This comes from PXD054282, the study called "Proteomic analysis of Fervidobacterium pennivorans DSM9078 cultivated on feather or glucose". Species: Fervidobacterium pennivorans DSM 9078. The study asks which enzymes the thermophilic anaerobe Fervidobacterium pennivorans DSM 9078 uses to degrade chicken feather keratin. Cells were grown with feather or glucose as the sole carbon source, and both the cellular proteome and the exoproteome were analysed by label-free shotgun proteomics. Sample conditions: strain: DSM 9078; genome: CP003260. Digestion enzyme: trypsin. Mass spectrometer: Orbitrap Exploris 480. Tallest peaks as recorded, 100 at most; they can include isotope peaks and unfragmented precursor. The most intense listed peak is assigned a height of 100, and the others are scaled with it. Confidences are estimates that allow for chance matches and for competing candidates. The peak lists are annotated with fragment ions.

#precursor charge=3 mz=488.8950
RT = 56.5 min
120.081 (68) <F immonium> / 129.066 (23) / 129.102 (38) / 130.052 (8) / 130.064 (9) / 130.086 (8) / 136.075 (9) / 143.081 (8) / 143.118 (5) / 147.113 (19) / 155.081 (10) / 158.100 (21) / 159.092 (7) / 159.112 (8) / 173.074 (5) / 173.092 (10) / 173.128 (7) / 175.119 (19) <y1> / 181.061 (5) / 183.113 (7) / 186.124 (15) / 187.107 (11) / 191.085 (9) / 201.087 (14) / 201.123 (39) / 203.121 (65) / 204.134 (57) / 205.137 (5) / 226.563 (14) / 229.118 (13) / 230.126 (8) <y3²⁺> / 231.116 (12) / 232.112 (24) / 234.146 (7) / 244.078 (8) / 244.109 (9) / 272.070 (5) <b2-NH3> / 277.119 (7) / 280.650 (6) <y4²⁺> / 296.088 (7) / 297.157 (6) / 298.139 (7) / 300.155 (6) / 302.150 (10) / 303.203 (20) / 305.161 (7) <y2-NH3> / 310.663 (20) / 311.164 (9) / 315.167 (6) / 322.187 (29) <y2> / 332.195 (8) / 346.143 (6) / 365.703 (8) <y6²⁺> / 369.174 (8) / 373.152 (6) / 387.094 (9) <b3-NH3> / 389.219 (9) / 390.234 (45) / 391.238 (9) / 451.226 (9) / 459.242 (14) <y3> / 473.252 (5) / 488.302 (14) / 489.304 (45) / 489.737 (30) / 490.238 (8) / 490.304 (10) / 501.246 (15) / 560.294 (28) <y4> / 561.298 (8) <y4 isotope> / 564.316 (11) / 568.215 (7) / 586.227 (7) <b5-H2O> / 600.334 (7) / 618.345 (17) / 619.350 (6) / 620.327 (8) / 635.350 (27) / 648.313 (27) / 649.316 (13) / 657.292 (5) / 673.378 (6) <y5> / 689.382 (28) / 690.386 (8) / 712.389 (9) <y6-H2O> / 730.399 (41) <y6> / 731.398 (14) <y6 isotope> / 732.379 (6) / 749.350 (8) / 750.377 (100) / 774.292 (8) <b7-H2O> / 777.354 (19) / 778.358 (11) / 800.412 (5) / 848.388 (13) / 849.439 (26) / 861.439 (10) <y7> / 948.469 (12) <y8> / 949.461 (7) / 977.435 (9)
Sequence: QC[+57.0215]DLSMGLTHFR, 99%
Calculated monoisotopic mass: 1463.6650 Da; Precursor mass error: -1.2 ppm; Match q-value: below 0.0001; Source protein: L-lysine 2,3-aminomutase (Ferpe_0541, H9UAY6); Neutral mass: 1463.663 Da; Cleavage: one end was not made by the enzyme